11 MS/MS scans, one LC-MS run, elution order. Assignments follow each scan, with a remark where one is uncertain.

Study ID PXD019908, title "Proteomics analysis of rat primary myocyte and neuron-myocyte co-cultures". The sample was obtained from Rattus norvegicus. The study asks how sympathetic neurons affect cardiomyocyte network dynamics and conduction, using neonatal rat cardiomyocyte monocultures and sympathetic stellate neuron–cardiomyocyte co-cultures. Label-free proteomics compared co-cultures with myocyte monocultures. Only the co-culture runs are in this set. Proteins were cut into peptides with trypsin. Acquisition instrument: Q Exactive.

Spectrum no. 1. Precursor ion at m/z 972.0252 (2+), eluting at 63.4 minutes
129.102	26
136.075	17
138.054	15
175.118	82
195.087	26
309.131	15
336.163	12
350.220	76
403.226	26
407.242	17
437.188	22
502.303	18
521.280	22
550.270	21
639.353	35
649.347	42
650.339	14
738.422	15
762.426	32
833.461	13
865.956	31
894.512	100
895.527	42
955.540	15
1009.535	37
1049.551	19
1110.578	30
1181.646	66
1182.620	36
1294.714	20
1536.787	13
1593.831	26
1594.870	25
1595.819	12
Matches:
* VIHGNQIATN[+0.9840]GVVHVIDR (prob. 0.99)
Elemental formula: C84H139N27O26
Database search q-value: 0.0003
Ions assigned:
- y1, 175.118
- int HG, 195.087
- int HGN, 309.131
- b3, 350.220
- y3, 403.226
- b4, 407.242
- int HGNQ, 437.188
- y4, 502.303
- b5, 521.280
- y5, 639.353
- b6, 649.347
- y6, 738.422
- b7, 762.426
- b8, 833.461
- y16^2, 865.956
- y8, 894.512
- y9, 1009.535
- b10, 1049.551
- y10, 1110.578
- y11, 1181.646
- y12, 1294.714
- y14, 1536.787
- y15, 1593.831

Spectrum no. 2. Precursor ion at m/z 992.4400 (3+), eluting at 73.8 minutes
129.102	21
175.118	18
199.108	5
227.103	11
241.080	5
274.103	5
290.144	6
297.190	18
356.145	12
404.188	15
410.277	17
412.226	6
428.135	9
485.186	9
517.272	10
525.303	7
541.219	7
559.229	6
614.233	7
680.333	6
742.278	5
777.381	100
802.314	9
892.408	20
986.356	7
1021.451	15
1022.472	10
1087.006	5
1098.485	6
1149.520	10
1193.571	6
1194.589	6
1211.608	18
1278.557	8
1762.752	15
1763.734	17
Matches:
* GDGTDLQDPAKIPEEEEQEDPYLNDR as its M+2 isotope (prob. 0.95)
Elemental formula: C124H189N33O52
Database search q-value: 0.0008
Ions assigned:
- y1, 175.118
- int PE-28, 199.108
- int PE, 227.103
- int DGT, 274.103
- y2, 290.144
- int PAK, 297.190
- int PEE, 356.145
- y3, 404.188
- int PAKI, 410.277
- b5-18, 428.135
- int PEEE, 485.186
- y4, 517.272
- b6-18, 541.219
- b6, 559.229
- y5, 680.333
- y6, 777.381
- b8, 802.314
- y7, 892.408
- y8, 1021.451
- b11, 1098.485
- y9, 1149.520
- b12-18, 1193.571
- b12, 1211.608
- y10, 1278.557
- y14, 1762.752

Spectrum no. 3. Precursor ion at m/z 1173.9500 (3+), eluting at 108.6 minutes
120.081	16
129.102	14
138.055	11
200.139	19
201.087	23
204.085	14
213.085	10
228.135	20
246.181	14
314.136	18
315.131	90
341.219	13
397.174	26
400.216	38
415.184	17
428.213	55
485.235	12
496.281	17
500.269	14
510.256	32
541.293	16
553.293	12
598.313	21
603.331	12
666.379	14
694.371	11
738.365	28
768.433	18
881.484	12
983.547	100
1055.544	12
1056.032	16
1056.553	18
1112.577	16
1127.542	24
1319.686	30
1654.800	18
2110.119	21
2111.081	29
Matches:
* AENIIGLGLPDTTIPIEC[+57.0215]QEKLEPPSVELDVK as its M+2 isotope (prob. 0.80)
* AENIIGLGLPDTTIPIEC[+57.0215]Q[+0.9840]EKLEPPSVELDVK as its M+1 isotope (prob. 0.10)
Deamidation and a 13C precursor both add about 1 Da.
Ions assigned, taking the likeliest candidate:
- y1-18, 129.102
- int NI-28, 200.139
- b2, 201.087
- int PD, 213.085
- int NI, 228.135
- y2, 246.181
- int PDT, 314.136
- b3, 315.131
- int NII, 341.219
- a4, 400.216
- int PDTT, 415.184
- b4, 428.213
- int EKLE, 500.269
- int PPSVE, 510.256
- b5, 541.293
- b6, 598.313
- y5, 603.331
- b7-17, 694.371
- b8, 768.433
- y9, 983.547
- y18^2, 1055.544
- y10, 1112.577

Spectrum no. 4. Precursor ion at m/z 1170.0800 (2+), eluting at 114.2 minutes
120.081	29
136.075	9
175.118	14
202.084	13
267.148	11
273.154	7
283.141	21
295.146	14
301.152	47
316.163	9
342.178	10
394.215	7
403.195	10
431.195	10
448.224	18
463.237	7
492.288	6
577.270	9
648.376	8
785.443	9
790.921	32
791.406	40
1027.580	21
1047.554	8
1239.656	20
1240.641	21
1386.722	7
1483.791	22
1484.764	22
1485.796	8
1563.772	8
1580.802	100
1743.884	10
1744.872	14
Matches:
* NSVFFYPPFPDEIHGVFAVR as its M+1 isotope (prob. 0.99)
Elemental formula: C114H156N26O28
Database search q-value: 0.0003
Ions assigned:
- immonium F, 120.081
- immonium Y, 136.075
- y1, 175.118
- b2, 202.084
- a3, 273.154
- b3-18, 283.141
- int FF, 295.146
- b3, 301.152
- int VFF, 394.215
- b4-17, 431.195
- b4, 448.224
- y4, 492.288
- b5-18, 577.270
- y6, 648.376
- y7, 785.443
- y14^2, 790.921
- y9, 1027.580
- y11, 1239.656
- y12, 1386.722
- y13, 1483.791
- y14-17, 1563.772
- y14, 1580.802
- y15, 1743.884
- y15+i, 1744.872

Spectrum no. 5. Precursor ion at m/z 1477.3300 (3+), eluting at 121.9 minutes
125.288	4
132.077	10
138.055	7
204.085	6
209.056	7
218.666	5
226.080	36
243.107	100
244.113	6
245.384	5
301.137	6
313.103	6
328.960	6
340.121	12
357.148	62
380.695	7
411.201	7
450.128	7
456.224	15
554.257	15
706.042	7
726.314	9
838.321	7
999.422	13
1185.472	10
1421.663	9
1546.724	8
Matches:
* NQNVSMESEIYDTPENIVHGSGTQLFDHVADC[+57.0215]LGDFMEK as its M+3 isotope (prob. 0.55)
Ions assigned:
- b2-17, 226.080
- b2, 243.107
- b3-17, 340.121
- b3, 357.148
- y7-18^2, 411.201
- b4, 456.224
- y4, 554.257
- y6, 726.314
- y8, 999.422
- y10, 1185.472

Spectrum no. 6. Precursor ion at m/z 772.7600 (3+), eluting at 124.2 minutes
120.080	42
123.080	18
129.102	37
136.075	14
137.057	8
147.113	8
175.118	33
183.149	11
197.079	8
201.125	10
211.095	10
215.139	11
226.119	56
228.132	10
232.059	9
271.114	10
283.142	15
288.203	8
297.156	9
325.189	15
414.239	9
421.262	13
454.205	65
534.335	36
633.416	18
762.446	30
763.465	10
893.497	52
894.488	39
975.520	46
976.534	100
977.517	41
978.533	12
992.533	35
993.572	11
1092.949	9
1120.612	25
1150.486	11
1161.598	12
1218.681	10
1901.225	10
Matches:
* VSINTVNLTVGPQVMEVIVFR as its M+1 isotope (prob. 0.55)
* VSINTVN[+0.9840]LTVGPQVMEVIVFR (prob. 0.25)
* VSIN[+0.9840]TVNLTVGPQVMEVIVFR (prob. 0.10)
Deamidation and a 13C precursor both add about 1 Da.
Ions assigned, taking the likeliest candidate:
- immonium F, 120.080
- y1, 175.118
- int GPQ, 283.142
- int PQV, 325.189
- b4, 414.239
- y3, 421.262
- y4, 534.335
- y5, 633.416
- y6, 762.446
- y7, 893.497
- y8-17, 975.520
- y9, 1120.612

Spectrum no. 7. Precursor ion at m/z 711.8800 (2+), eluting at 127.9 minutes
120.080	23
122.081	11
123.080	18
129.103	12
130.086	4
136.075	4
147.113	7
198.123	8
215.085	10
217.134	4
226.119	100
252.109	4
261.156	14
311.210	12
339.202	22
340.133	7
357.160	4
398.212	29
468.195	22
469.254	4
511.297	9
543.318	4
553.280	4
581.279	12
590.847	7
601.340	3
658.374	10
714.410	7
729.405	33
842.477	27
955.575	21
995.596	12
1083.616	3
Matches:
* C[+39.9949]VPQIIAFLHNK (prob. 0.75)
Ions assigned:
- immonium F, 120.080
- y1-18, 129.103
- y1-17, 130.086
- y1, 147.113
- int PQ-28, 198.123
- a2, 215.085
- int PQ, 226.119
- int HN, 252.109
- y2, 261.156
- int PQI, 339.202
- b3, 340.133
- y3, 398.212
- b4, 468.195
- int AFLH, 469.254
- y4, 511.297
- a5, 553.280
- b5, 581.279
- y10^2, 590.847
- y5, 658.374
- y6, 729.405
- y7, 842.477
- y8, 955.575
- y9, 1083.616

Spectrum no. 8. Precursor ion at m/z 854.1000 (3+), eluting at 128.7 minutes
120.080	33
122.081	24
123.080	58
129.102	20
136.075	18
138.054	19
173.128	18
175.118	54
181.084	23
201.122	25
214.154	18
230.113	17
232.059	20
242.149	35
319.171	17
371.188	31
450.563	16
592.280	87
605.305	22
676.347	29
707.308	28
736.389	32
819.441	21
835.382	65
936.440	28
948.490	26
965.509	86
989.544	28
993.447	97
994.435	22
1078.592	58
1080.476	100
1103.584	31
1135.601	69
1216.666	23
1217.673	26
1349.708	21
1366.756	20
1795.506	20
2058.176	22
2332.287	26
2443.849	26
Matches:
* DVVHTAITQIISSLSGTGADLC[+57.0215]GSR as its M+2 isotope (prob. 0.90)
Elemental formula: C106H180N32O39S
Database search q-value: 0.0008
Ions assigned:
- int IS-28, 173.128
- y1, 175.118
- int IS, 201.122
- int QI-28, 214.154
- int TQ, 230.113
- int QI, 242.149
- y3, 319.171
- y5, 592.280
- b6-18, 605.305
- y6, 707.308
- b7, 736.389
- b8-18, 819.441
- y8, 835.382
- b9-17, 948.490
- b9, 965.509
- y10, 993.447
- b10, 1078.592
- y11, 1080.476

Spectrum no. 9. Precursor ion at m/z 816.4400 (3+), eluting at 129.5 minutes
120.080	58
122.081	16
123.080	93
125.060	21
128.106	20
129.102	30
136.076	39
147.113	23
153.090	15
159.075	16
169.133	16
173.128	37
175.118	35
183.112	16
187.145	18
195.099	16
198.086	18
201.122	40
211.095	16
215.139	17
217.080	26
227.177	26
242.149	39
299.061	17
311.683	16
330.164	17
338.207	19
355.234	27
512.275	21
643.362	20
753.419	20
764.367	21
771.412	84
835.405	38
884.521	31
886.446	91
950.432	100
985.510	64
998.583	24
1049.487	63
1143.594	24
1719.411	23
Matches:
* VTSELLQLLLQSAVDANM[+15.9949]NTLR as its M+2 isotope (prob. 0.85)
Elemental formula: C104H181N29O36S
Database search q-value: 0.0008
Ions assigned:
- a2, 173.128
- y1, 175.118
- b2-18, 183.112
- b2, 201.122
- int SEL, 330.164
- int LLQ, 355.234
- b6, 643.362
- y6, 764.367
- y7, 835.405
- y8, 950.432

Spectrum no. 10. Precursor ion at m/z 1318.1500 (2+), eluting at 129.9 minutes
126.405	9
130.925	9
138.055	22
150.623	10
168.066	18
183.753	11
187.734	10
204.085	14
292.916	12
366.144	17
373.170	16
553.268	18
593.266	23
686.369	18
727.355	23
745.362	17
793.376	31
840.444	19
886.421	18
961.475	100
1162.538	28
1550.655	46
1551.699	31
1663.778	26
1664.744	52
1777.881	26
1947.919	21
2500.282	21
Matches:
* ATLSSEVGIIIC[+57.0215]DISNPASLDEMAK as its M+1 isotope (prob. 0.85)
* ATLSSEVGIIIC[+57.0215]DISN[+0.9840]PASLDEMAK (prob. 0.05)
Deamidation and a 13C precursor both add about 1 Da.
Elemental formula: C111H188N28O41S2
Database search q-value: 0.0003
Ions assigned, taking the likeliest candidate:
- int SEVG, 373.170
- y5, 593.266
- b8-18, 727.355
- b8, 745.362
- y7, 793.376
- b9-18, 840.444
- y9, 961.475
- y11, 1162.538
- y14, 1550.655
- y15, 1663.778

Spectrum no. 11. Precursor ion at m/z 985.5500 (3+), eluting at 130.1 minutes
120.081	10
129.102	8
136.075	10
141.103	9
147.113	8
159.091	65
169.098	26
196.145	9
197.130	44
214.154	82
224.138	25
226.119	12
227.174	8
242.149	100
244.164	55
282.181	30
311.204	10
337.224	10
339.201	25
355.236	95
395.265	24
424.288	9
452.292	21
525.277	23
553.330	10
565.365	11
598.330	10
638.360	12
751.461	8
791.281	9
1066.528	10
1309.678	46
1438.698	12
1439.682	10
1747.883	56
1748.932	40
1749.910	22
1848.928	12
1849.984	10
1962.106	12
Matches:
* QLLWGPALLITPVLEPGKTDVTGYFPK as its M+1 isotope (prob. 0.90)
Elemental formula: C142H221N31O37
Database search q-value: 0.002
Ions assigned:
- immonium F, 120.081
- y1-18, 129.102
- immonium Y, 136.075
- int PA-28, 141.103
- y1, 147.113
- immonium W, 159.091
- int PA, 169.098
- int PV, 197.130
- a2, 214.154
- b2-18, 224.138
- int GPA, 226.119
- int LL, 227.174
- b2, 242.149
- y2, 244.164
- int PAL, 282.181
- b3-18, 337.224
- int GPAL, 339.201
- b3, 355.236
- int PALL, 395.265
- b5, 598.330
- y12, 1309.678
- y13, 1438.698